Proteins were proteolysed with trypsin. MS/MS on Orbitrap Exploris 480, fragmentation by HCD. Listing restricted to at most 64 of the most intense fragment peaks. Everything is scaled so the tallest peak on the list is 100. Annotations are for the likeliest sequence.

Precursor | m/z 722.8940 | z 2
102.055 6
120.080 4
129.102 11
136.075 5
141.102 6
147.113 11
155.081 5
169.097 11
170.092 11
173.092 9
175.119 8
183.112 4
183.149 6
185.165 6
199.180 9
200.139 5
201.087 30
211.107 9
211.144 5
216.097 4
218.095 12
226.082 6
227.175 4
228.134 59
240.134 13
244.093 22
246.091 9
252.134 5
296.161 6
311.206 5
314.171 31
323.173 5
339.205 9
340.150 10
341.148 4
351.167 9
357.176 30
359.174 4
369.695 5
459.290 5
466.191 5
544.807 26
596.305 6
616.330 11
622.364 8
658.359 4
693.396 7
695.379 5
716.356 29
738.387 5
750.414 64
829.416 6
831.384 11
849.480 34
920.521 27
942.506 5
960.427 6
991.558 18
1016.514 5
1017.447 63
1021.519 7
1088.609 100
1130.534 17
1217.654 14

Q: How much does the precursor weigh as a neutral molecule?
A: The calculation (m/z − 1.00728) × 2 returns 1443.773 Da.

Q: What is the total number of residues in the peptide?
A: The peptide has 14 residues.

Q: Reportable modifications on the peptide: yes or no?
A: No, none.

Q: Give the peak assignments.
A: 102.055 = Imm-E; 129.102 = y1-H2O; 136.075 = Imm-Y; 141.102 = internal PA-CO; 147.113 = y1; 169.097 = internal PA; 200.139 = a2; 211.107 = b2-NH3; 216.097 = internal NE-CO; 226.082 = internal NE-H2O; 228.134 = b2; 240.134 = internal PAA; 244.093 = internal NE; 339.205 = internal PAAV; 340.150 = b3-NH3; 341.148 = internal NEP; 357.176 = b3; 459.290 = y4; 544.807 = y11 2+; 596.305 = b6; 693.396 = y6; 695.379 = b7; 750.414 = y7; 849.480 = y8; 920.521 = y9; 991.558 = y10; 1088.609 = y11; 1217.654 = y12

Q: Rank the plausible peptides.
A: INEPAAVGAYQALK (0.99)

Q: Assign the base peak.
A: m/z 1088.609 represents y11, namely the last 11 residues (PAAVGAYQALK), charge 1+.

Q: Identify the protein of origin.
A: Solute-binding component of ABC transporter (RL0489, Q1MM20, Rhizobium johnstonii), residues 231 to 244 (not unique: other genes encoding it, 12).